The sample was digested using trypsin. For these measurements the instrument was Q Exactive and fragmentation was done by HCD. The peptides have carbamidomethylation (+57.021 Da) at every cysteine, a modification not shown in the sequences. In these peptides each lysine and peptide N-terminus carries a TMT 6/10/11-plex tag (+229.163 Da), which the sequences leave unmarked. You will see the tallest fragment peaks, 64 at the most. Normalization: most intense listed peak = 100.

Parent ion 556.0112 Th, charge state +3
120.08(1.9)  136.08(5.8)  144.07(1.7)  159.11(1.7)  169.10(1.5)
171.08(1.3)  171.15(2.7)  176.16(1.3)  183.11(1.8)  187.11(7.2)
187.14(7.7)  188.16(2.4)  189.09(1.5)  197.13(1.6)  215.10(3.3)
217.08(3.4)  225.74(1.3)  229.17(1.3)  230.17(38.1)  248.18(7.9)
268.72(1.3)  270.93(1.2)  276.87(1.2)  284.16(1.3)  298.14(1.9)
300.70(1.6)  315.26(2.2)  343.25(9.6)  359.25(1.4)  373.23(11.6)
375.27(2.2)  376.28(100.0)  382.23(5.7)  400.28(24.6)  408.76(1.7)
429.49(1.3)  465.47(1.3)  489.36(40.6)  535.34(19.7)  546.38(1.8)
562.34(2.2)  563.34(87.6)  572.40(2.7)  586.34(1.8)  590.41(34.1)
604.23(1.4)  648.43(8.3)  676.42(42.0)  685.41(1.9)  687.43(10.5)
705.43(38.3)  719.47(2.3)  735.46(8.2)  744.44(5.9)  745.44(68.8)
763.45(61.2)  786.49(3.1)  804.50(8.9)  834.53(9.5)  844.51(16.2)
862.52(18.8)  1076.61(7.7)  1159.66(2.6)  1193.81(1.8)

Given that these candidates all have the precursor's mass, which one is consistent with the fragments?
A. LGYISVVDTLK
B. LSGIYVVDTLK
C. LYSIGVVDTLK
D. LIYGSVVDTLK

Option A.

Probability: 99%
Fragment matches: immonium Y (136.08), internal-SV-CO (159.11), internal-SV-H2O (169.10), internal-SV (187.11), internal-DT-CO (189.09), internal-VD (215.10), internal-DT (217.08), whole tag (230.17), a1 (315.26), b1 (343.25), y1-NH3 (359.25), y1 (376.28), b2 (400.28), y2 (489.36), a3 (535.34), b3 (563.34), y3-H2O (572.40), y3 (590.41), a4 (648.43), b4 (676.42), y4-H2O (687.43), y4 (705.43), a5 (735.46), b5-H2O (745.44), b5 (763.45), y5-H2O (786.49), y5 (804.50), a6 (834.53), b6-H2O (844.51), b6 (862.52), b8 (1076.61), b9-H2O (1159.66)